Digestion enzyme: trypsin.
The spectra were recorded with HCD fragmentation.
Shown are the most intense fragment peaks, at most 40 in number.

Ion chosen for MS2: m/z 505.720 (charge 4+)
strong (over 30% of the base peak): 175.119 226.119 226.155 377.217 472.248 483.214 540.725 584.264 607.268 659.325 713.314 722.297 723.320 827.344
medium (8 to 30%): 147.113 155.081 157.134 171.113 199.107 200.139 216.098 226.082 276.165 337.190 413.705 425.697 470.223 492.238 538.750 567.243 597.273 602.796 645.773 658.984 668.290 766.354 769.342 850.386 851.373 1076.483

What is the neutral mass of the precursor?
Multiplying (m/z − 1.00728) by 4 gives a neutral mass of 2018.851 Da.

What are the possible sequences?
KPEDNENLDDKDDDTTR, confident, 99%

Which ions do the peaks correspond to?
y1+ 175.119
b2+ 226.155
y2+ 276.165
b3-H2O+ 337.190
y3+ 377.217
y7++ 425.697
b4+ 470.223
y8++ 483.214
y4+ 492.238
y9++ 540.725
b5-NH3+ 567.243
b5+ 584.264
y10++ 597.273
y5+ 607.268
y11-NH3++ 645.773
b6+ 713.314
y6+ 722.297
b7+ 827.344
y7+ 850.386

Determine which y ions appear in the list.
y1, y2, y3, y4, y5, y6, y7, y8, y9 and y10.